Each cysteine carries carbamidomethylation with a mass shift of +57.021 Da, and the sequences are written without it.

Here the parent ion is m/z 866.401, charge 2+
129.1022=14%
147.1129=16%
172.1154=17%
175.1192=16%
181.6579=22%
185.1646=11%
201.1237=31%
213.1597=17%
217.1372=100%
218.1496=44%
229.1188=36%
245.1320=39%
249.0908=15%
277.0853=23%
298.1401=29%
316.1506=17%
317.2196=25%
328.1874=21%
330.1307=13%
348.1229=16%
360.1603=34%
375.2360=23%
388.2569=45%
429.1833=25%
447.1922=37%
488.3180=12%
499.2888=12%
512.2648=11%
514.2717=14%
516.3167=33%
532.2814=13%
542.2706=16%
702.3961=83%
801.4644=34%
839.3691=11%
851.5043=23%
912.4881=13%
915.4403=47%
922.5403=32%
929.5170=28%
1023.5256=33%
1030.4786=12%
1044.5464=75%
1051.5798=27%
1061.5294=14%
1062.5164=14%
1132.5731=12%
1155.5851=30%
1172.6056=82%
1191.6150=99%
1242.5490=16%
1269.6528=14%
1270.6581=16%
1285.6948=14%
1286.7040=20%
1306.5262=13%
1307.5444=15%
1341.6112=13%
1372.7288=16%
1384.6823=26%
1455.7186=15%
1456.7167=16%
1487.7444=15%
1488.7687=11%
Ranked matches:
* M[Oxidation]EADW[Dioxidation]EASYLLSLR (toss-up)
Matched peaks:
129.1022=14% <?>
147.1129=16% <?>
172.1154=17% <?>
175.1192=16% <y1>
181.6579=22% <?>
185.1646=11% <?>
201.1237=31% <?>
213.1597=17% <?>
217.1372=100% <?>
218.1496=44% <?>
229.1188=36% <?>
245.1320=39% <?>
249.0908=15% <a2>
277.0853=23% <b2>
298.1401=29% <?>
316.1506=17% <?>
317.2196=25% <?>
328.1874=21% <?>
330.1307=13% <?>
348.1229=16% <b3>
360.1603=34% <?>
375.2360=23% <y3>
388.2569=45% <?>
429.1833=25% <?>
447.1922=37% <?>
488.3180=12% <y4>
499.2888=12% <?>
512.2648=11% <?>
514.2717=14% <?>
516.3167=33% <?>
532.2814=13% <?>
542.2706=16% <?>
702.3961=83% <?>
801.4644=34% <?>
839.3691=11% <?>
851.5043=23% <y7>
912.4881=13% <?>
915.4403=47% <?>
922.5403=32% <y8>
929.5170=28% <?>
1023.5256=33% <?>
1030.4786=12% <?>
1044.5464=75% <?>
1051.5798=27% <y9>
1061.5294=14% <?>
1062.5164=14% <?>
1132.5731=12% <?>
1155.5851=30% <?>
1172.6056=82% <?>
1191.6150=99% <?>
1242.5490=16% <?>
1269.6528=14% <y10>
1270.6581=16% <y10 isotope>
1285.6948=14% <?>
1286.7040=20% <?>
1306.5262=13% <?>
1307.5444=15% <?>
1341.6112=13% <?>
1372.7288=16% <?>
1384.6823=26% <y11>
1455.7186=15% <y12>
1456.7167=16% <y12 isotope>
1487.7444=15% <?>
1488.7687=11% <?>

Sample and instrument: Derived from Mycobacterium tuberculosis H37Rv. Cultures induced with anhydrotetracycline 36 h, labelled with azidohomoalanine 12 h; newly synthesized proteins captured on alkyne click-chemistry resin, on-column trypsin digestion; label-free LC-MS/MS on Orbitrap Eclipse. Cleavage enzyme: trypsin. These spectra were measured on Orbitrap Eclipse.